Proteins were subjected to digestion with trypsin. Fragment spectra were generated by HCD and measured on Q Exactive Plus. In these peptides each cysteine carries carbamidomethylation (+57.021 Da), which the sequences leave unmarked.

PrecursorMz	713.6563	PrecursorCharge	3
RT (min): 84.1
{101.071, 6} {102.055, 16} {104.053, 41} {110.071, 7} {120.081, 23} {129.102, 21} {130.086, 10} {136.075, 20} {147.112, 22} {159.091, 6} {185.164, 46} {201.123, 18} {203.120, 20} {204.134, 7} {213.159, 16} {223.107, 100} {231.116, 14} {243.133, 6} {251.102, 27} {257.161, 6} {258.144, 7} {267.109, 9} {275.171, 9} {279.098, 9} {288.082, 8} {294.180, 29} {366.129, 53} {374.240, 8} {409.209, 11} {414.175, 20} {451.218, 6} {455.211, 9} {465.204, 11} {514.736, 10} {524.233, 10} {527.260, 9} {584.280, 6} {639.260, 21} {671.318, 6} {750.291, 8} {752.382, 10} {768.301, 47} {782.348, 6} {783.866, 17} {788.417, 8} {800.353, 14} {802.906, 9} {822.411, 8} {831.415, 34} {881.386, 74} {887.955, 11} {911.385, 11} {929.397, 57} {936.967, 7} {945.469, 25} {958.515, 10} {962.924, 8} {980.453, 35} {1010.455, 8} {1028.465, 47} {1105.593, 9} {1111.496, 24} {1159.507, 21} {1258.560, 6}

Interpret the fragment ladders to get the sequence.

With m/z 713.6563 and charge 3+, the precursor has a neutral mass of 2137.947 Da.

The y series goes from the C-terminus, and its starting value is water plus a proton (19.018):
y1 147.112: +128.094 = K
y2 294.180: +147.068 = F
y3 409.209: +115.029 = D
y4 524.233: +115.024 = D
y5 639.260: +115.027 = D
y6 768.301: +129.041 = E
y7 881.386: +113.085 = L/I
y8 980.453: +99.067 = V
y9 1111.496: +131.043 = M
The last y ion falls 1027.46 short of MH+, which corresponds to a gap that this step does not resolve

b series read N-terminus first; origin at a proton (1.007):
b2 267.109: +266.102 = a gap consistent with E + H
b3 414.175: +147.066 = F
b4 527.260: +113.085 = L/I
b5 584.280: +57.020 = G
b6 671.318: +87.038 = S
b7 800.353: +129.035 = E
b8 929.397: +129.044 = E
b9 1028.465: +99.068 = V
b10 1159.507: +131.042 = M
b11 1258.560: +99.053 = V

Putting the steps together: <266.102>FLGSEEVMVLEDDDFK. This is not a full sequence. L is written for L/I.

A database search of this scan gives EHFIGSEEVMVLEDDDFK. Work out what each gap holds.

EH accounts for the 266.102 gap (calc. 266.102).
Calculated mass 2137.951 Da; observed 2137.947 Da.

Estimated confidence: 0.99
Peak annotations: a1 (102.055) | immonium M (104.053) | immonium H (110.071) | immonium F (120.081) | y1-H2O (129.102) | y1-NH3 (130.086) | y1 (147.112) | internal VL-CO (185.164) | internal VM-CO (203.120) | internal VL (213.159) | internal VM (231.116) | internal LE (243.133) | internal IGS (258.144) | b2 (267.109) | y2 (294.180) | y3 (409.209) | b3 (414.175) | b8^2 (465.204) | b9^2 (514.736) | y4 (524.233) | b4 (527.260) | b5 (584.280) | y5 (639.260) | b6 (671.318) | y6-H2O (750.291) | y6 (768.301) | b7-H2O (782.348) | b7 (800.353) | y7 (881.386) | b8-H2O (911.385) | b8 (929.397) | y8 (980.453) | b9-H2O (1010.455) | b9 (1028.465) | y9 (1111.496) | b10 (1159.507) | b11 (1258.560)